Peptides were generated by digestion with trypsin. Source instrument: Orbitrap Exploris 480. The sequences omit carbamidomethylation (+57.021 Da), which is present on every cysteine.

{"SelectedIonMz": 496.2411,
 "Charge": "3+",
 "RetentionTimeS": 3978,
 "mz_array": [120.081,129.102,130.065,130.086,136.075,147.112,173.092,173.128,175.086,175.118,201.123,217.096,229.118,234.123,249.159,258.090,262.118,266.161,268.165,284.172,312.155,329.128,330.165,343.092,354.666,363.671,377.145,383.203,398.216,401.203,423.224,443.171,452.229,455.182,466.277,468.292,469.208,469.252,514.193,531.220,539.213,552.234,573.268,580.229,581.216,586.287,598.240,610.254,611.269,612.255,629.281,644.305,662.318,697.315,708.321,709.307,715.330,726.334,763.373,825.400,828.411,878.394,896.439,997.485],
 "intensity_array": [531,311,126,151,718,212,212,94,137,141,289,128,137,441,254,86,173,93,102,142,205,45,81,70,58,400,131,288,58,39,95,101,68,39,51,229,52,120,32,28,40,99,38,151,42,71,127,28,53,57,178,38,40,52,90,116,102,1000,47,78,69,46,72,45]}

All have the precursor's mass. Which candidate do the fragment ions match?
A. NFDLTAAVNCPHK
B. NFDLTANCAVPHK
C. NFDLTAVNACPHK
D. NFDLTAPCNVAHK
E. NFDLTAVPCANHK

E, i.e. NFDLTAVPCANHK. Tally of matched b and y ions: 8 for A, 8 for B, 10 for C, 8 for D and 13 for E.

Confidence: firm
Fragment assignments: 147.112 -> y(1) | 284.172 -> y(2) | 398.216 -> y(3) | 469.252 -> y(4) | 629.281 -> y(5) | 726.334 -> y(6) | 363.671 -> y(6)²⁺ | 825.400 -> y(7) | 896.439 -> y(8) | 997.485 -> y(9) | 262.118 -> b(2) | 377.145 -> b(3) | 662.318 -> b(6) | 129.102 -> y(1)-H2O | 130.086 -> y(1)-NH3 | 266.161 -> y(2)-H2O | 452.229 -> y(4)-NH3 | 612.255 -> y(5)-NH3 | 709.307 -> y(6)-NH3 | 573.268 -> b(5)-H2O | 644.305 -> b(6)-H2O | 234.123 -> a(2) | 173.092 -> internal TA | 201.123 -> internal DL-CO | 229.118 -> internal DL | 258.090 -> internal PC | 268.165 -> internal AVP | 312.155 -> internal DLT-H2O | 329.128 -> internal PCA | 330.165 -> internal DLT | 401.203 -> internal DLTA | 443.171 -> internal PCAN | 580.229 -> internal PCANH | 120.081 -> immonium F